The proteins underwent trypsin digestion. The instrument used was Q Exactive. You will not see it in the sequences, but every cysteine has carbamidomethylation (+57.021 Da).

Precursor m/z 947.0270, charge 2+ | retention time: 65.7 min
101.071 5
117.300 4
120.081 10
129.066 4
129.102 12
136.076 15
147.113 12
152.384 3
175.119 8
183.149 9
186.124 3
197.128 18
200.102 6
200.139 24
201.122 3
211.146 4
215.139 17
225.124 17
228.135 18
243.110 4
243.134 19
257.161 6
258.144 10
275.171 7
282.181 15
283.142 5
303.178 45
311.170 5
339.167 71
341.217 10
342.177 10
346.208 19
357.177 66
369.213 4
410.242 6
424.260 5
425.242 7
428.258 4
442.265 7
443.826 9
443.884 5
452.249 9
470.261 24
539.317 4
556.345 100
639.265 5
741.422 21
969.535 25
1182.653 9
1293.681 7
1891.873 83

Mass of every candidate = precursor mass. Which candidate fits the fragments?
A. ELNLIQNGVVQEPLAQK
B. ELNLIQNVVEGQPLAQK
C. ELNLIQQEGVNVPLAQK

B; ELNLIQNVVEGQPLAQK. Match counts for b and y ions: 8 for A, 10 for B and 8 for C.

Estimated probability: 99%
Ion assignments:
Imm-Q: 101.071
y1-H2O: 129.102
y1: 147.113
PL-CO internal: 183.149
AQ internal: 200.102
LN-CO internal: 200.139
PL internal: 211.146
a2: 215.139
b2-H2O: 225.124
LN internal: 228.135
QN internal: 243.110
b2: 243.134
y2-H2O: 257.161
y2-NH3: 258.144
y2: 275.171
PLA internal: 282.181
GQP internal: 283.142
b3-H2O: 339.167
LNL internal: 341.217
QNV internal: 342.177
y3: 346.208
b3: 357.177
QPLA internal: 410.242
y4-NH3: 442.265
b4-H2O: 452.249
b4: 470.261
y5-NH3: 539.317
y5: 556.345
y7: 741.422
y9: 969.535
y11: 1182.653
y12-NH3: 1293.681